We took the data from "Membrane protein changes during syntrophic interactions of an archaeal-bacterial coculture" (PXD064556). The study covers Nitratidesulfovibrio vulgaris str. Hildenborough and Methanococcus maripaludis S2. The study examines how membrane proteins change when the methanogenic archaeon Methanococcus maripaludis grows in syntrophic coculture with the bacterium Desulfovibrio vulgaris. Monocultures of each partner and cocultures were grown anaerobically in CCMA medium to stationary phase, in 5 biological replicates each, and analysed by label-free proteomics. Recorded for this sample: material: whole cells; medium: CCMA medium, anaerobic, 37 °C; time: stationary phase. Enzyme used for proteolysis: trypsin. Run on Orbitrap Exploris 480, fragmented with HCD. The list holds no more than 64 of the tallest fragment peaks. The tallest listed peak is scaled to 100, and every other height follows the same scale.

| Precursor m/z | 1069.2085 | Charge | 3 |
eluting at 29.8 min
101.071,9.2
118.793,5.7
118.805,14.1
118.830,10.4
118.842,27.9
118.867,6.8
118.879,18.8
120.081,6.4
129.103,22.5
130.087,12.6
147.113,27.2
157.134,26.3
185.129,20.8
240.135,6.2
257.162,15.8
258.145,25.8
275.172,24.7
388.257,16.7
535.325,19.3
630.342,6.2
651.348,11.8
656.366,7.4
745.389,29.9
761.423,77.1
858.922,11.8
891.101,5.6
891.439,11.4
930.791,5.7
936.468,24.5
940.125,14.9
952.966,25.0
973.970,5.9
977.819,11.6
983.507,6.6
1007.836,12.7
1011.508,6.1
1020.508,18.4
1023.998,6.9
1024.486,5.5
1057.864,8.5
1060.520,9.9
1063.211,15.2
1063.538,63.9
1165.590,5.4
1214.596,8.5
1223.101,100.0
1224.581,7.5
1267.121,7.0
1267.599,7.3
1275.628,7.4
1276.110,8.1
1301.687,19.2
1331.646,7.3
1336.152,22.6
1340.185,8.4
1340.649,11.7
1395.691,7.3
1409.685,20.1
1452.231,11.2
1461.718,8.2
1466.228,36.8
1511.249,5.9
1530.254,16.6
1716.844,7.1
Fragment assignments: 1223.10 -> b20++; 761.42 -> y6; 1063.54 -> precursor-NH3+++; 1466.23 -> b24++; 745.39 -> y12++; 147.11 -> y1; 157.13 -> a2; 258.15 -> y2-NH3; 952.97 -> y15++; 275.17 -> y2; 1336.15 -> b22++; 129.10 -> y1-H2O; 185.13 -> b2; 1409.69 -> b23++; 535.33 -> y4; 1301.69 -> b11; 388.26 -> y3; 1530.25 -> b25++; 257.16 -> y2-H2O; 1063.21 -> precursor-H2O+++; 1007.84 -> y24+++; 130.09 -> y1-NH3; 651.35 -> b11++; 858.92 -> b14++; 101.07 -> Imm-Q; 1214.60 -> b20-NH3++; 1461.72 -> y23++; 656.37 -> b6; 1275.63 -> y20++; 1395.69 -> y22-NH3++; 1331.65 -> y21-NH3++; 1716.84 -> b14; 1267.12 -> y20-NH3++; 120.08 -> Imm-F; 630.34 -> y10++; 973.97 -> b16++; 1511.25 -> y24++; 1165.59 -> b19++
Proposed peptides: {"AIVDKEFNRIDWNDTEINRDPEFLQK": "90%"}
Elemental formula: C142H217N39O46; Monoisotopic mass: 3204.5840 Da; Error: +6.1 ppm; Intensity explained: 73%; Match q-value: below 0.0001